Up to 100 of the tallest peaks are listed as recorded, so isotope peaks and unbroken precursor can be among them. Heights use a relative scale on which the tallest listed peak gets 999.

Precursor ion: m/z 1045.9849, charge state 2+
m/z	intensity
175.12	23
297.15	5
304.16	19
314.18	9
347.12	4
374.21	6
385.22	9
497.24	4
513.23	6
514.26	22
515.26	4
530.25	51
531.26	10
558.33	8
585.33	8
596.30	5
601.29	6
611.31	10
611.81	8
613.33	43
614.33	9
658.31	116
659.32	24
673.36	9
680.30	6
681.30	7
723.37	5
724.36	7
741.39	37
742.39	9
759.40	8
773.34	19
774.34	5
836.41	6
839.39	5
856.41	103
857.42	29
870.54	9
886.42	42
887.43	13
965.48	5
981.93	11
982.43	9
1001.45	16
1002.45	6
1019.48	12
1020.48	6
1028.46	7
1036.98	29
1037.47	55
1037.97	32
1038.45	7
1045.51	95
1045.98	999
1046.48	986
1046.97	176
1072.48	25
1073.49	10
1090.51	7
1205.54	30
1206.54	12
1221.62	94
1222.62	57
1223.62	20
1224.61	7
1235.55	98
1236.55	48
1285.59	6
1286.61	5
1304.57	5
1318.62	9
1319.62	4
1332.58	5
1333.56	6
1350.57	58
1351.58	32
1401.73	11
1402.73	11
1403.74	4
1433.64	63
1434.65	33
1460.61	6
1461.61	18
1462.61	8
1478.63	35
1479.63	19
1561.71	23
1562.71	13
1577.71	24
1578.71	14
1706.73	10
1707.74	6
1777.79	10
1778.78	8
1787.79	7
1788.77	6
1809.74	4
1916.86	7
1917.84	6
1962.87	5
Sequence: KGQAEVQN[+0.9840]YADIDGAPEER 0.99
Molecular formula: C87H135N25O35
Error: +0.0 ppm
Explained intensity: 88%
Bonds covered: 16 of 18
Stretches of unproven order: G2-Q3, P16-E17
Fragment assignments:
175.12 y1
304.16 y2
530.25 y4
601.29 y5
658.31 y6
773.34 y7
886.42 y8
1001.45 y9
1072.48 y10
1235.55 y11
1350.57 y12
1478.63 y13
1577.71 y14
1777.79 y16
1962.87 y18
981.93 y18^2
314.18 b3
385.22 b4
514.26 b5
613.33 b6
741.39 b7
856.41 b8
1019.48 b9
1090.51 b10
1205.54 b11
1318.62 b12
1433.64 b13
1561.71 b15
1787.79 b17
513.23 y4-NH3
1332.58 y12-H2O
1460.61 y13-H2O
1461.61 y13-NH3
297.15 b3-NH3
497.24 b5-NH3
596.30 b6-NH3
723.37 b7-H2O
724.36 b7-NH3
839.39 b8-NH3
1002.45 b9-NH3
585.33 a6
1036.98 prec-H2O^2
1037.47 prec-NH3^2
1045.98 prec^2
515.26 b5 13C
531.26 y4 13C
614.33 b6 13C
659.32 y6 13C
742.39 b7 13C
774.34 y7 13C
857.42 b8 13C
887.43 y8 13C
982.43 y18^2 13C
1020.48 b9 13C
1037.97 prec-NH3^2 13C
1046.48 prec^2 13C
1046.97 prec^2 13C2
1073.49 y10 13C
1206.54 b11 13C
1236.55 y11 13C
1319.62 b12 13C
1351.58 y12 13C
1434.65 b13 13C
1462.61 y13-NH3 13C
1479.63 y13 13C
1562.71 b15 13C
1578.71 y14 13C

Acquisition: The sample: organism: Synechococcus; treatment: cyanophage infection. The proteins had been digested by trypsin. MS/MS on Q Exactive, fragmentation by HCD.